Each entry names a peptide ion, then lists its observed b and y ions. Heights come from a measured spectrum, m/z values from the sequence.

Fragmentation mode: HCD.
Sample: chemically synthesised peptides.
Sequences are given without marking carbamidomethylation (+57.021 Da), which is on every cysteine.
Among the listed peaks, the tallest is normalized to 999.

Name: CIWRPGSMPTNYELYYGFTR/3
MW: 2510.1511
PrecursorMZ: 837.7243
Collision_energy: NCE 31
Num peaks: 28
175.119 149 y1
274.122 192 b2
276.167 71 y2
423.235 66 y3
429.208 31 b7 2+
460.201 23 b3
480.257 502 y4
494.728 39 b8 2+
543.255 23 b9 2+
616.302 351 b4
643.320 774 y5
650.800 30 b11 2+
732.332 130 b12 2+
762.362 79 y12 2+
770.377 33 b6
796.853 37 b13 2+
806.383 999 y6
857.409 231 b7
919.467 800 y7
948.435 29 y16 2+
988.449 775 b8
1048.510 586 y8
1119.526 124 y18 2+
1186.550 116 b10
1211.573 258 y9
1300.593 126 b11
1325.616 126 y10
1426.664 42 y11

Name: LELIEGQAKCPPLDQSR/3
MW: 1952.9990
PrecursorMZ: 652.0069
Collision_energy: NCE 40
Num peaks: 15
175.119 707 y1
243.134 999 b2
356.218 204 b3
390.210 382 y3
406.717 142 y7 2+
505.237 99 y4
618.321 93 y5
620.324 68 b11 2+
715.373 323 y6
743.359 78 y13 2+
812.426 838 y7
856.443 58 y15 2+
972.457 321 y8
1100.552 92 y9
1171.589 111 y10

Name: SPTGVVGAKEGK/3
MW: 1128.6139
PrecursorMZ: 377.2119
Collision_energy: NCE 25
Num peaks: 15
147.113 55 y1
185.092 445 b2
204.134 201 y2
295.169 135 y6 2+
343.161 70 b4
344.703 392 y7 2+
394.237 155 y8 2+
422.748 591 y9 2+
442.230 171 b5
473.272 999 y10 2+
521.798 352 y11 2+
532.309 54 y5
589.330 757 y6
688.399 512 y7
844.489 80 y9

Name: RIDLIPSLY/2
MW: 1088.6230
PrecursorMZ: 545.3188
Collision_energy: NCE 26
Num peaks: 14
182.081 331 y1
295.165 136 y2
306.197 11 b5 2+
354.724 26 b6 2+
382.197 13 y3
385.219 15 b3
398.240 34 b7 2+
454.782 7 b8 2+
479.250 464 y4
498.303 73 b4
592.334 11 y5
611.388 999 b5
795.472 336 b7
908.556 432 b8

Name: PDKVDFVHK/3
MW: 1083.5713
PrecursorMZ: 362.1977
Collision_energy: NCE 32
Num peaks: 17
147.113 543 y1
213.087 312 b2
265.658 79 y4 2+
278.142 242 b5 2+
284.172 999 y2
323.171 117 y5 2+
341.182 311 b3
383.240 367 y3
436.753 117 y7 2+
440.250 256 b4
494.267 91 y8 2+
530.309 262 y4
555.277 136 b5
645.336 398 y5
702.346 93 b6
744.404 407 y6
801.414 65 b7

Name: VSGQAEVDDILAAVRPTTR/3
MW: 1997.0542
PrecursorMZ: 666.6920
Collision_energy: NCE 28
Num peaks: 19
175.119 23 y1
187.108 96 b2
372.188 63 b4
400.741 4 y7 2+
436.259 15 y8 2+
443.225 28 b5
474.267 10 y4
492.801 22 y9 2+
549.343 82 y10 2+
572.267 23 b6
606.857 107 y11 2+
664.370 325 y12 2+
671.336 11 b7
713.904 460 y13 2+
778.426 620 y14 2+
813.944 999 y15 2+
877.973 73 y16 2+
906.484 404 y17 2+
950.000 285 y18 2+

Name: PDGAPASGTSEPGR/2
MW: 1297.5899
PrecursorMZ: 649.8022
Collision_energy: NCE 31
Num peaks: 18
175.119 26 y1
213.087 107 b2
270.108 281 b3
329.193 122 y3
341.146 444 b4
438.198 26 b5
458.236 25 y4
479.733 230 y10 2+
509.235 35 b6
545.268 28 y5
596.267 21 b7
703.337 98 y7
790.369 142 y8
861.406 84 y9
958.459 999 y10
1029.496 27 y11
1086.517 118 y12
1201.544 78 y13

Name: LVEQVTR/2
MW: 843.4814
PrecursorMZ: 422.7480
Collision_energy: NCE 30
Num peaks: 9
175.119 98 y1
213.160 212 b2
276.167 77 y2
342.202 24 b3
366.206 32 y6 2+
375.235 77 y3
503.294 188 y4
632.336 999 y5
731.405 182 y6

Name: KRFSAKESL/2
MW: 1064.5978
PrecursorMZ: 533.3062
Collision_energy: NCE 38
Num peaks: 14
132.102 480 y1
219.134 723 y2
285.203 129 b2
359.722 538 b6 2+
424.243 821 b7 2+
432.272 33 b3
467.759 506 b8 2+
476.271 44 y4
519.304 77 b4
590.341 641 b5
718.436 999 b6
847.478 420 b7
934.510 30 b8
937.510 28 y8